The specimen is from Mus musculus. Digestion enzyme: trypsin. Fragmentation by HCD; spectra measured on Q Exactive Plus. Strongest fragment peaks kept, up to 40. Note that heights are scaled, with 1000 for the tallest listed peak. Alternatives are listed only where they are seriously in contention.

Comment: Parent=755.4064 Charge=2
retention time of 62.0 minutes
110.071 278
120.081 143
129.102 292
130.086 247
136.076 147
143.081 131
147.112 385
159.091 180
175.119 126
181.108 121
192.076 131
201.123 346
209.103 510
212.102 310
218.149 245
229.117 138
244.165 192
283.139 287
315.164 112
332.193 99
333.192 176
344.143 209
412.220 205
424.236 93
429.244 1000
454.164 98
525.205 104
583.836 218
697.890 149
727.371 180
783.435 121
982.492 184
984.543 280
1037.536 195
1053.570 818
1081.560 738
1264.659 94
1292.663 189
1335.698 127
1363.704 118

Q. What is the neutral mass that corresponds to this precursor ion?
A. Computed: 1508.798 Da. Method: (m/z − 1.00728) × 2.

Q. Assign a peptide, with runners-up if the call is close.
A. DLDINRPGTVPNAK [99%]

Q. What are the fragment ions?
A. 129.102 [y1-18]; 130.086 [y1-17]; 147.112 [y1]; 201.123 [a2]; 212.102 [int(PN)]; 218.149 [y2]; 229.117 [b2]; 283.139 [int(PNA)]; 315.164 [y3-17]; 332.193 [y3]; 344.143 [b3]; 412.220 [y4-17]; 429.244 [y4]; 583.836 [y11^2]; 697.890 [y13^2]; 727.371 [b6]; 783.435 [y8]; 982.492 [b9]; 1053.570 [y10]; 1081.560 [b10]; 1264.659 [y12-17]; 1292.663 [b12]; 1335.698 [a13]; 1363.704 [b13]

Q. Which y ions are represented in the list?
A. y1, y2, y3, y4, y8, y10, y11 and y13.

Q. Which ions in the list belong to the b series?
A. b2, b3, b6, b9, b10, b12 and b13.

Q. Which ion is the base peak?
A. m/z 429.244: y4, the last 4 residues (PNAK), charge 1+.

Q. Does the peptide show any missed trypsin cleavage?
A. No.